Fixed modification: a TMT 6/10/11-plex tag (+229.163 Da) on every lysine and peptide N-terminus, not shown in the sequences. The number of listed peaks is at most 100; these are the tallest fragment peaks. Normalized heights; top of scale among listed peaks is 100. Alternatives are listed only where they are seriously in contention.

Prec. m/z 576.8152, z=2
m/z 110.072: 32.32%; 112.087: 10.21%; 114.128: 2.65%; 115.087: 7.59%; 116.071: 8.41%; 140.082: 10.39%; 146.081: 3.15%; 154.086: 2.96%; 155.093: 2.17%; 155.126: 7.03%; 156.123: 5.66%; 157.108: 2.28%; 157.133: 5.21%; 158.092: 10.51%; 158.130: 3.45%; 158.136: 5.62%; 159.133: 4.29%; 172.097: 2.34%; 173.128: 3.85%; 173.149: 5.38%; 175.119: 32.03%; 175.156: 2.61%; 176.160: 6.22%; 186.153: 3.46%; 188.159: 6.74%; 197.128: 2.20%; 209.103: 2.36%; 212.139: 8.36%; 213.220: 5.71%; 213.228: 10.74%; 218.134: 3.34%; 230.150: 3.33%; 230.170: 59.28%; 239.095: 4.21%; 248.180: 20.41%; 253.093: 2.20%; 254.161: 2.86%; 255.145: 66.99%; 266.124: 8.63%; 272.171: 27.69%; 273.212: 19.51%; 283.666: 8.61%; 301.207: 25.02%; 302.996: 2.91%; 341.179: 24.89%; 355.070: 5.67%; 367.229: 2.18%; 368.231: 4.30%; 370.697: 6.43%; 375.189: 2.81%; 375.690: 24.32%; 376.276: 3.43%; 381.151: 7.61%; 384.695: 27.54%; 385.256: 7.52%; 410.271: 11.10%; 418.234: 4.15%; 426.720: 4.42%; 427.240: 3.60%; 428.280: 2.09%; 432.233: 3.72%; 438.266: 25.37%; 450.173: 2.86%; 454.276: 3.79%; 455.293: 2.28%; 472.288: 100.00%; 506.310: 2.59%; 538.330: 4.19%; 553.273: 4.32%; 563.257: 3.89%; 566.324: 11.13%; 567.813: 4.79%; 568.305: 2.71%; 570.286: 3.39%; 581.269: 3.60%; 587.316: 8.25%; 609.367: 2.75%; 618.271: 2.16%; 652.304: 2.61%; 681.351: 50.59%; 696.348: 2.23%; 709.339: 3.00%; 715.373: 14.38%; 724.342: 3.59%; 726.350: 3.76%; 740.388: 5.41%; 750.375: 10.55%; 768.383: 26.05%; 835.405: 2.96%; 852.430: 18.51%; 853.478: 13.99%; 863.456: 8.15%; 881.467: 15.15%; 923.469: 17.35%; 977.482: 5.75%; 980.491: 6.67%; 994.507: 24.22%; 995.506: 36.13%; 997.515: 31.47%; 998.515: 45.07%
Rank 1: AHQDSLPR
Est. probability: 99%
Modifications: only the fixed ones
Chemical formula: C46[13C]4H82N15[15N]O15
Calculated mass: 1151.6250 Da
Organism: Equus caballus
Order not fixed by the main ion series: none
What each peak is: 175.119 y1+ | 272.171 y2+ | 385.256 y3+ | 472.288 y4+ | 587.316 y5+ | 715.373 y6+ | 852.430 y7+ | 426.720 y7++ | 301.207 b1+ | 438.266 b2+ | 566.324 b3+ | 681.351 b4+ | 341.179 b4++ | 768.383 b5+ | 384.695 b5++ | 881.467 b6+ | 157.108 y1-H2O+ | 158.092 y1-NH3+ | 254.161 y2-H2O+ | 255.145 y2-NH3+ | 368.231 y3-NH3+ | 454.276 y4-H2O+ | 570.286 y5-NH3+ | 835.405 y7-NH3+ | 750.375 b5-H2O+ | 375.690 b5-H2O++ | 863.456 b6-H2O+ | 432.233 b6-H2O++ | 273.212 a1+ | 410.271 a2+ | 538.330 a3+ | 740.388 a5+ | 853.478 a6+ | 567.813 prec-H2O++ | 568.305 prec-NH3++ | 266.124 internal-HQ | 381.151 internal-HQD | 110.072 imm H | 112.087 imm R-NH3 | 230.170 cleaved tag

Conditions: Biological source: Equus caballus. Sample details: strain: Warmblood; material: gluteus medius muscle; mixed groups: myofibrillar myopathy and control horses in one TMT10 set; extract: RIPA buffer protein extract, tryptic peptides. Digestion of the proteins employed trypsin. Run on Q Exactive HF.